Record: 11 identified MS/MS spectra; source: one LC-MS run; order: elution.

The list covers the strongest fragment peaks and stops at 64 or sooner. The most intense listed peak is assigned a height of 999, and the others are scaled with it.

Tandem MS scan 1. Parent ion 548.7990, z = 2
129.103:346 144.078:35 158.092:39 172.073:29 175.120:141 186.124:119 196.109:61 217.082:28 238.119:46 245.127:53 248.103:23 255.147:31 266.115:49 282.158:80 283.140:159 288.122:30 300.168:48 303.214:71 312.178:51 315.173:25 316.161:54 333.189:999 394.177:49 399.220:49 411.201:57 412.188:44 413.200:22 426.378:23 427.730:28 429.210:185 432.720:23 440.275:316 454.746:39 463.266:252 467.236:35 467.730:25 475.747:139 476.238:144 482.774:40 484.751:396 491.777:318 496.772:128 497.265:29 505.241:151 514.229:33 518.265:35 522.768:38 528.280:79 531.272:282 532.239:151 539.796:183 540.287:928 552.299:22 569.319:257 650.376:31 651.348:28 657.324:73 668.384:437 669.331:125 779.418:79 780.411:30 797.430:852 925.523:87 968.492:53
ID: NGKEVEHRK
Estimated confidence: 0.99
PTMs: none | Molecular formula: C45H77N17O15 | Mass error: +4.5 ppm | Bond coverage: 8 of 8 | Protein's organism: Methanococcus maripaludis | Order not fixed by the main ion series: none
What each peak is: 129.103 y1-H2O+; 144.078 a2+; 172.073 b2+; 186.124 int. GK; 282.158 b3-H2O+; 283.140 b3-NH3+; 300.168 b3+; 303.214 y2+; 399.220 y6++; 411.201 b4-H2O+; 412.188 b4-NH3+; 429.210 b4+; 440.275 y3+; 463.266 y7++; 467.236 b8-NH3++; 475.747 b8++; 482.774 y8-H2O++; 491.777 y8++; 528.280 b5+; 539.796 parent-H2O++; 540.287 parent-NH3++; 569.319 y4+; 650.376 y5-H2O+; 657.324 b6+; 668.384 y5+; 779.418 y6-H2O+; 797.430 y6+; 925.523 y7+

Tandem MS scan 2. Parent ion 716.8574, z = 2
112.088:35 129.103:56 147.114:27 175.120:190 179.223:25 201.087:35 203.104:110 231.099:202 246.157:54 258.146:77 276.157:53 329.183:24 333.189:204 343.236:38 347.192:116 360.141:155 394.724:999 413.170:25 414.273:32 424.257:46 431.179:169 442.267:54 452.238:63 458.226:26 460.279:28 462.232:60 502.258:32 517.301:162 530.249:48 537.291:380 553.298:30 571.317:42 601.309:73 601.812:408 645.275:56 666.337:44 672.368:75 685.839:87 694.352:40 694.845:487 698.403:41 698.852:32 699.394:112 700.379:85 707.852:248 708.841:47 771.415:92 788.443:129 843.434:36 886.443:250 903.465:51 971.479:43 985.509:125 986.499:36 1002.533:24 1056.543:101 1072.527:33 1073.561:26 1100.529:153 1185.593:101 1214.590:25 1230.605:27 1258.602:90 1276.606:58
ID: TEEAVDAVREGTR
Estimated confidence: 0.99
PTMs: none | Molecular formula: C57H97N19O24 | Mass error: +3.4 ppm | Bond coverage: 9 of 12 | Protein's organism: Nitratidesulfovibrio vulgaris | Order not fixed by the main ion series: A7-R9, G11-T12
What each peak is: 112.088 immonium R-NH3; 175.120 y1+; 201.087 int. EA; 203.104 a2+; 231.099 b2+; 333.189 y3+; 360.141 b3+; 394.724 y7++; 413.170 b4-H2O+; 431.179 b4+; 452.238 y8++; 462.232 y4+; 530.249 b5+; 537.291 y10++; 601.309 y5-NH3+; 601.812 y11++; 645.275 b6+; 666.337 y12++; 699.394 y6-H2O+; 700.379 y6-NH3+; 707.852 parent-H2O++; 771.415 y7-NH3+; 788.443 y7+; 886.443 y8-NH3+; 903.465 y8+; 971.479 b9+; 985.509 y9-NH3+; 1002.533 y9+; 1056.543 y10-NH3+; 1072.527 a10+; 1100.529 b10+; 1185.593 y11-NH3+; 1230.605 a12+; 1258.602 b12+

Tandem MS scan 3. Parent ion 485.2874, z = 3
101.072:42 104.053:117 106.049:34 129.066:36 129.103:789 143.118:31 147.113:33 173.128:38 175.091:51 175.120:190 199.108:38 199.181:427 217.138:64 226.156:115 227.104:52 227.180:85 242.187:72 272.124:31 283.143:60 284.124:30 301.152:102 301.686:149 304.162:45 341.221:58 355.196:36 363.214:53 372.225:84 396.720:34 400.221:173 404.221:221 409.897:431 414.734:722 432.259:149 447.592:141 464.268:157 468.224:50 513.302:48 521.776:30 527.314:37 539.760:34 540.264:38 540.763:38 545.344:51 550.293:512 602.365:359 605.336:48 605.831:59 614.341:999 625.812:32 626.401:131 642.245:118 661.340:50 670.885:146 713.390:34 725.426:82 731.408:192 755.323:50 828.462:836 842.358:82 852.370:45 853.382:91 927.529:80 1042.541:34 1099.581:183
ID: ILKGDVPEGLKER
Estimated confidence: 0.99
PTMs: none | Molecular formula: C64H112N18O20 | Mass error: +7.1 ppm | Bond coverage: 11 of 12 | Protein's organism: Nitratidesulfovibrio vulgaris | Order not fixed by the main ion series: G4-D5
What each peak is: 175.120 y1+; 199.108 int. PE-CO; 199.181 a2+; 227.104 int. PE; 242.187 int. LK; 272.124 int. GDV; 284.124 int. PEG; 301.152 int. KGD; 301.686 y5++; 304.162 y2+; 400.221 int. KGDV; 409.897 y11+++; 414.734 y7++; 432.259 y3+; 447.592 y12+++; 464.268 y8++; 545.344 y4+; 550.293 y10++; 602.365 y5+; 605.336 y11-H2O++; 605.831 y11-NH3++; 614.341 y11++; 670.885 y12++; 731.408 y6+; 828.462 y7+; 927.529 y8+; 1099.581 y10+

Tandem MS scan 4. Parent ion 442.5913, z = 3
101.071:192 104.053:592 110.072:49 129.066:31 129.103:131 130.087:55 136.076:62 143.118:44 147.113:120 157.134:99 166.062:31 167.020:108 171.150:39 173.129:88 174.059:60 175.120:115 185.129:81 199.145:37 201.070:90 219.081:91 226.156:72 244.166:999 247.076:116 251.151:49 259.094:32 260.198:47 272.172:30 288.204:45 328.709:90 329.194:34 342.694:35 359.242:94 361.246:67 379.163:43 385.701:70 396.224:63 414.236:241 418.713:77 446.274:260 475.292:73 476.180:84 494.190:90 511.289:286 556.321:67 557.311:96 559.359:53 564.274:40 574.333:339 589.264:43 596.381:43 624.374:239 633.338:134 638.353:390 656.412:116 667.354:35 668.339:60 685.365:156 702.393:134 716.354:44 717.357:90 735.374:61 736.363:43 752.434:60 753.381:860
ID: KGVEPLQQSALR
Estimated confidence: 0.99
PTMs: none | Molecular formula: C57H100N18O18 | Mass error: +4.3 ppm | Bond coverage: 8 of 11 | Protein's organism: Nitratidesulfovibrio vulgaris | Order not fixed by the main ion series: K1-E4
What each peak is: 101.071 immonium Q; 175.120 y1+; 288.204 y2+; 342.694 y6-H2O++; 359.242 y3+; 396.224 b4-H2O+; 414.236 b4+; 446.274 y4+; 511.289 b5+; 556.321 y5-H2O+; 557.311 y5-NH3+; 574.333 y5+; 596.381 a6+; 624.374 b6+; 685.365 y6-NH3+; 702.393 y6+; 752.434 b7+
Probable second peptide in the scan: MDYNTIK, charge 2, m/z 442.71; its peaks: 147.113 y1+; 247.076 b2+; 260.198 y2+; 361.246 y3+; 475.292 y4+; 638.353 y5+; 753.381 y6+

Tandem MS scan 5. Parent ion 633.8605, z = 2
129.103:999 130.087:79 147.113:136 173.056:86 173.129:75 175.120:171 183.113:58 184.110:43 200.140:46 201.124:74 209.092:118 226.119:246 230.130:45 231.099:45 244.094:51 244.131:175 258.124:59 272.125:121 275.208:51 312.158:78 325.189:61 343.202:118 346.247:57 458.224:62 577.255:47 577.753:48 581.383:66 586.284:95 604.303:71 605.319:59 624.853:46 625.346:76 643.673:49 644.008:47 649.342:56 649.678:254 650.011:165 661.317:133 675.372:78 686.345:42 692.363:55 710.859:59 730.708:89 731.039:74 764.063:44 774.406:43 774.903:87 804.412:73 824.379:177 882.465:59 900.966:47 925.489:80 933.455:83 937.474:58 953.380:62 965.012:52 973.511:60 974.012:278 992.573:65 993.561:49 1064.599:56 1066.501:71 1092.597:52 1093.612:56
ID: AWSQGRPVPIR
Estimated confidence: 0.90
PTMs: none | Molecular formula: C57H91N19O14 | Mass error: +5.6 ppm | Bond coverage: 4 of 10 | Protein's organism: Nitratidesulfovibrio vulgaris | Order not fixed by the main ion series: A1-W2, S3-R6, P7-V8, P9-I10
What each peak is: 175.120 y1+; 230.130 a2+; 258.124 b2+; 581.383 y5+; 624.853 parent-H2O++; 625.346 parent-NH3++; 686.345 b6+; 882.465 b8+; 992.573 y9-NH3+; 1064.599 a10+; 1092.597 b10+

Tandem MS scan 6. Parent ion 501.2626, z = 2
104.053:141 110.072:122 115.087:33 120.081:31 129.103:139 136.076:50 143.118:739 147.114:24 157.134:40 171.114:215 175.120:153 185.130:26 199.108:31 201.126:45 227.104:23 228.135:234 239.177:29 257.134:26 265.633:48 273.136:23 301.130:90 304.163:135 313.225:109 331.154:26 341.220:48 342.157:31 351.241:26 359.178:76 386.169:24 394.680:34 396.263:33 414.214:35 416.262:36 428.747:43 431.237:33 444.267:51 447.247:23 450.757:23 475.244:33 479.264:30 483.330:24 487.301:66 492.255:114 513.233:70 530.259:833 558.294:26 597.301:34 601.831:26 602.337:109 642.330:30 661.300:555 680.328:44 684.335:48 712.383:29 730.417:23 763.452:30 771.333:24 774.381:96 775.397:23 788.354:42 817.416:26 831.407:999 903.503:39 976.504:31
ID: GIGLMPEER
Estimated confidence: 0.99
PTMs: none | Molecular formula: C42H72N12O14S | Mass error: +9.5 ppm | Bond coverage: 6 of 8 | Protein's organism: Nitratidesulfovibrio vulgaris | Order not fixed by the main ion series: G1-I2, P6-E7
What each peak is: 104.053 immonium M; 143.118 a2+; 171.114 b2+; 175.120 y1+; 199.108 int. PE-CO; 227.104 int. PE; 228.135 b3+; 265.633 y4++; 304.163 y2+; 313.225 a4+; 331.154 y5++; 341.220 b4+; 492.255 parent-H2O++; 513.233 y4-NH3+; 530.259 y4+; 661.300 y5+; 774.381 y6+; 831.407 y7+

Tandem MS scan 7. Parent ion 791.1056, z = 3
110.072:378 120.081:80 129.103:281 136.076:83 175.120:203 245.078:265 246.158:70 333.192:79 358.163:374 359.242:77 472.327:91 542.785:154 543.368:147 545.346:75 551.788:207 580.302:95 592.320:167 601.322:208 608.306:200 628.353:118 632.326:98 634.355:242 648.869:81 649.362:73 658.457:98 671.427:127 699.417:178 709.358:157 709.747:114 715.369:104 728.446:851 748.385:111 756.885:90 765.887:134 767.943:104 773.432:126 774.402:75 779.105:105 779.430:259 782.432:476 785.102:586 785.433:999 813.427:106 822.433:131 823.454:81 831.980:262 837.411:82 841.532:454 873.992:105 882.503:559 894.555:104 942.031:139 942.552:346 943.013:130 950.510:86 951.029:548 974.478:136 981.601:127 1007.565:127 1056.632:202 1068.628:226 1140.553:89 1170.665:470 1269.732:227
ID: EDLLHTGAHKVNNTLGQALLAR
Estimated confidence: 0.99
PTMs: none | Molecular formula: C102H171N33O32 | Mass error: +7.7 ppm | Bond coverage: 19 of 21 | Protein's organism: Nitratidesulfovibrio vulgaris | Order not fixed by the main ion series: E1-D2, G7-A8
What each peak is: 110.072 immonium H; 175.120 y1+; 245.078 b2+; 246.158 y2+; 358.163 b3+; 359.242 y3+; 472.327 y4+; 542.785 b10-H2O++; 543.368 y5+; 551.788 b10++; 592.320 b11-H2O++; 601.322 b11++; 608.306 b5+; 671.427 y6+; 699.417 y13++; 709.358 b6+; 709.747 y20+++; 715.369 b13++; 728.446 y7+; 756.885 b14-H2O++; 765.887 b14++; 767.943 y14++; 785.102 parent-H2O+++; 785.433 parent-NH3+++; 813.427 b15-H2O++; 822.433 b15++; 831.980 y16++; 837.411 b8+; 841.532 y8+; 873.992 y17-NH3++; 882.503 y17++; 942.031 y18-H2O++; 951.029 y18++; 974.478 b9+; 1007.565 y19++; 1056.632 y10+; 1170.665 y11+; 1269.732 y12+

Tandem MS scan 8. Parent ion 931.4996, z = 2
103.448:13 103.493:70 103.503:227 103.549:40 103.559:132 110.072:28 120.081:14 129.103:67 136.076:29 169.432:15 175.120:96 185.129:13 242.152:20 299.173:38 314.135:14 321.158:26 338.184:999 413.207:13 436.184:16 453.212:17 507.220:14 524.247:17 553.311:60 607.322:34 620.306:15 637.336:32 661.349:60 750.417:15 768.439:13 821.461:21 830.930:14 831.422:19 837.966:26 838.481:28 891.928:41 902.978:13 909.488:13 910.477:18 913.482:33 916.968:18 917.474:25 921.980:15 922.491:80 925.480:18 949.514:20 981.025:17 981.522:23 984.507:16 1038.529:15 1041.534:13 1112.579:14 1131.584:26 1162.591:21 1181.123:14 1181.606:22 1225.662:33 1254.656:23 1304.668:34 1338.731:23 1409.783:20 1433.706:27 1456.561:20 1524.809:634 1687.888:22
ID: IANLESERQAILADYR
Estimated confidence: 0.99
PTMs: none | Molecular formula: C80H132N24O27 | Mass error: +8.2 ppm | Bond coverage: 12 of 15 | Protein's organism: Nitratidesulfovibrio vulgaris | Order not fixed by the main ion series: I1-A2, L4-E5, S6-E7
What each peak is: 136.076 immonium Y; 175.120 y1+; 185.129 b2+; 299.173 b3+; 321.158 y2-NH3+; 338.184 y2+; 436.184 y3-NH3+; 453.212 y3+; 507.220 y4-NH3+; 524.247 y4+; 553.311 y9++; 620.306 y5-NH3+; 637.336 y5+; 661.349 y11++; 750.417 y6+; 821.461 y7+; 830.930 y14-NH3++; 913.482 b8+; 922.491 parent-H2O++; 949.514 y8+; 1041.534 b9+; 1112.579 b10+; 1225.662 b11+; 1304.668 y11-NH3+; 1338.731 b12+; 1409.783 b13+; 1433.706 y12-NH3+; 1524.809 b14+; 1687.888 b15+

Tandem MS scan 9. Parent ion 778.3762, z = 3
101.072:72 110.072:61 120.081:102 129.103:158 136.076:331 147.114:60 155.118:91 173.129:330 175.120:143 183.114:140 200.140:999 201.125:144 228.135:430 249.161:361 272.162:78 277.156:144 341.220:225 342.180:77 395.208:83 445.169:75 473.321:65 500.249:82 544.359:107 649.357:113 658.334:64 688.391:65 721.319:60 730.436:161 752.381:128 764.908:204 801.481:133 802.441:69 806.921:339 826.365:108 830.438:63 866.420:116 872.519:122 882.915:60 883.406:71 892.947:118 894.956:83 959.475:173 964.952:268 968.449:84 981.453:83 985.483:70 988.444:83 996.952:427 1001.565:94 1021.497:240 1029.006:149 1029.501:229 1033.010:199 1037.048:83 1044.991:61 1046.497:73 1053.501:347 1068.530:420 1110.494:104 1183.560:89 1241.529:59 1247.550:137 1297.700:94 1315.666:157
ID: NLLGGNLFEQHEDNPM(ox)LGYR
Estimated confidence: 0.99
PTMs: oxidation on M16 | Molecular formula: C101H153N29O33S | Mass error: +6.9 ppm | Bond coverage: 12 of 19 | Protein's organism: Nitratidesulfovibrio vulgaris | Order not fixed by the main ion series: N1-L2, G5-N6, F8-Q10, P15-L17, G18-Y19
What each peak is: 101.072 immonium Q; 110.072 immonium H; 120.081 immonium F; 136.076 immonium Y; 175.120 y1+; 200.140 a2+; 228.135 b2+; 341.220 b3+; 342.180 int. LGGN; 395.208 y3+; 752.381 y6+; 826.365 y13++; 866.420 y7+; 882.915 y14++; 964.952 y17-CH4SO++; 968.449 y16++; 981.453 y8+; 988.444 y17-NH3++; 996.952 y17++; 1021.497 y18-CH4SO++; 1044.991 y18-NH3++; 1046.497 y9-CH4SO+; 1053.501 y18++; 1110.494 y9+; 1183.560 y10-CH4SO+; 1247.550 y10+

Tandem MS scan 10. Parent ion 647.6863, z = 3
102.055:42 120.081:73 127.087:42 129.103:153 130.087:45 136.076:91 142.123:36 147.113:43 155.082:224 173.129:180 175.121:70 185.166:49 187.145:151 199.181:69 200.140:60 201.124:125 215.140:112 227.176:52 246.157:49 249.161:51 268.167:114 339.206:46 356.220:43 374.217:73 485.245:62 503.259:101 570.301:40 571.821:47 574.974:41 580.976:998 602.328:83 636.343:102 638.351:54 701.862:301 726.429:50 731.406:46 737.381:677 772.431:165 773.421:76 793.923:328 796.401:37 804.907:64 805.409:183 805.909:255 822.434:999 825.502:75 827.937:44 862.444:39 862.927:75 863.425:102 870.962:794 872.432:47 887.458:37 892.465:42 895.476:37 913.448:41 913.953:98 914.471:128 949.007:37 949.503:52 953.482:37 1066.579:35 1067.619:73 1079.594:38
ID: LSPGLAMERVDGLVEAQR
Estimated confidence: 0.99
PTMs: none | Molecular formula: C82H141N25O27S | Mass error: +11.4 ppm | Bond coverage: 14 of 17 | Protein's organism: Nitratidesulfovibrio vulgaris | Order not fixed by the main ion series: R9-V10, G12-L13, A16-Q17
What each peak is: 102.055 immonium E; 127.087 int. PG-CO; 155.082 int. PG; 173.129 a2+; 175.121 y1+; 201.124 b2+; 268.167 int. PGL; 339.206 int. PGLA; 374.217 y3+; 485.245 y4-H2O+; 503.259 y4+; 571.821 y10++; 580.976 y16+++; 602.328 y5+; 636.343 y11++; 701.862 y12++; 737.381 y13++; 772.431 y7+; 793.923 y14++; 822.434 y15++; 862.444 y16-NH3++; 870.962 y16++; 887.458 y8+; 914.471 y17++

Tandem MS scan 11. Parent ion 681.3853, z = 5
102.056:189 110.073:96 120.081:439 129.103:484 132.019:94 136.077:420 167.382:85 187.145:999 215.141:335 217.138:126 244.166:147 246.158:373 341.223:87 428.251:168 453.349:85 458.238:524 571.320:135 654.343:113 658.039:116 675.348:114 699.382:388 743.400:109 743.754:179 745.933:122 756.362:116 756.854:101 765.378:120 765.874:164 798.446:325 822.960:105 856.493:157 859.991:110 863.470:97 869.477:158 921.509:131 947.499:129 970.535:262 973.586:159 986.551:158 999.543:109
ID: TLALKDPEEYAVAGLLHDLGKVVTAVQLPDAR
Estimated confidence: 0.90
PTMs: none | Molecular formula: C153H252N40O47 | Mass error: +10.1 ppm | Bond coverage: 9 of 31 | Protein's organism: Nitratidesulfovibrio vulgaris | Order not fixed by the main ion series: T1-L2, A3-L16, H17-V23, P29-D30, A31-R32
What each peak is: 102.056 immonium E; 110.073 immonium H; 136.077 immonium Y; 187.145 a2+; 215.141 b2+; 246.158 y2+; 428.251 int. ALKD; 458.238 y4+; 571.320 y5+; 699.382 y6+; 798.446 y7+; 859.991 y16++; 869.477 y8+; 970.535 y9+

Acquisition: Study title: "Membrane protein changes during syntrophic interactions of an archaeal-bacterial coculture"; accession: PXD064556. Organisms in this study: Nitratidesulfovibrio vulgaris str. Hildenborough and Methanococcus maripaludis S2. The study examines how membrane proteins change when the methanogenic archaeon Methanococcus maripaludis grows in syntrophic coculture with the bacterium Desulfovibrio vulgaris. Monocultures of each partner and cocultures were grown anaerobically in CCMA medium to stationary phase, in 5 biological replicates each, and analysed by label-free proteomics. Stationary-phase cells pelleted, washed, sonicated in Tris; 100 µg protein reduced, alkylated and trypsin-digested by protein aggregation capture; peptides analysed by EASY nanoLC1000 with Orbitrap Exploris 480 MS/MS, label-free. The sample: material: whole cells; medium: CCMA medium, anaerobic, 37 °C; time: stationary phase. Enzyme used for proteolysis: trypsin. Mass spectrometer: Orbitrap Exploris 480. Fragmentation method: HCD.